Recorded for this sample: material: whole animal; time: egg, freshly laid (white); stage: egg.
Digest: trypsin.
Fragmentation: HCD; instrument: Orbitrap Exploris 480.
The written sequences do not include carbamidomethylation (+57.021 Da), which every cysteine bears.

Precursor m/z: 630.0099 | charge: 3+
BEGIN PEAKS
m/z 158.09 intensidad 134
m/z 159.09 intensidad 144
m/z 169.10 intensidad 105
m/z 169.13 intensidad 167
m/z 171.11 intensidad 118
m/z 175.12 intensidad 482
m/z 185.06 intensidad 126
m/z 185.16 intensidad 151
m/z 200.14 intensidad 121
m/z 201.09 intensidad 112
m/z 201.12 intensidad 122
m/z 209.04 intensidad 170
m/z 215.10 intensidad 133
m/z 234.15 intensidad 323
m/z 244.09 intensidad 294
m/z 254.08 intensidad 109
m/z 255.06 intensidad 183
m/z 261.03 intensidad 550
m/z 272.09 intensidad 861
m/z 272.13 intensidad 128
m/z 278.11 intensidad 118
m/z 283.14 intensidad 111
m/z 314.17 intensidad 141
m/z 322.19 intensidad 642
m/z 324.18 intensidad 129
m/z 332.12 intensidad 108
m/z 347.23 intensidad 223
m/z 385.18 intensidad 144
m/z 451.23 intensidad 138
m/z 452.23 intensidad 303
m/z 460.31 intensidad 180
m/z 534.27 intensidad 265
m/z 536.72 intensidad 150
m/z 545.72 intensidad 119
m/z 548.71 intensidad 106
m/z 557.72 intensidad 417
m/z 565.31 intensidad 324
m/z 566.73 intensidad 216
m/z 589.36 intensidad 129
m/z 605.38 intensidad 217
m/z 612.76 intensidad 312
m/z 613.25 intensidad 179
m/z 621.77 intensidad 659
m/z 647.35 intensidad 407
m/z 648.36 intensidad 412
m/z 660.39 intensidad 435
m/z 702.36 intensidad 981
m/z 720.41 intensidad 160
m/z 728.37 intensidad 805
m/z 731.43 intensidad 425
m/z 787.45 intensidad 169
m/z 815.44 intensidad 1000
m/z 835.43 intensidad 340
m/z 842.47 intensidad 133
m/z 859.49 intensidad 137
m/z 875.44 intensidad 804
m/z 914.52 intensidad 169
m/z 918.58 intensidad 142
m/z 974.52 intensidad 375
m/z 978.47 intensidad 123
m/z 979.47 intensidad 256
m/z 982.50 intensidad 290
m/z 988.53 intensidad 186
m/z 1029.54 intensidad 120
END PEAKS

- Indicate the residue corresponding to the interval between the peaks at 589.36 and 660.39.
  Gap: 71.03 | Match: alanine (A) | Residue mass: 71.04

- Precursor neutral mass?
  Multiplying (m/z − 1.00728) by 3 gives a neutral mass of 1887.008 Da.

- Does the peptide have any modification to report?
  No, none.

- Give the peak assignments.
  y2+ 234.15
y3+ 347.23
y4+ 460.31
y5+ 589.36
y6+ 660.39
y7+ 731.43
y8+ 859.49
y9+ 974.52
b3+ 322.19
b5+ 534.27
b7+ 702.36
b8+ 815.44
b9+ 914.52
b10+ 1029.54
y8-NH3+ 842.47
a8+ 787.45
internal-AEL 314.17

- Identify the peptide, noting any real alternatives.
  * LAHPDPALVDQAAELLSK (prob. 99%)
Apparently also in the isolation window: GGYFDDFGIIR/2 at m/z 630.31, with y1+ 175.12, b3+ 278.11, y5+ 605.38, y6+ 720.41, y7+ 835.43, y8+ 982.50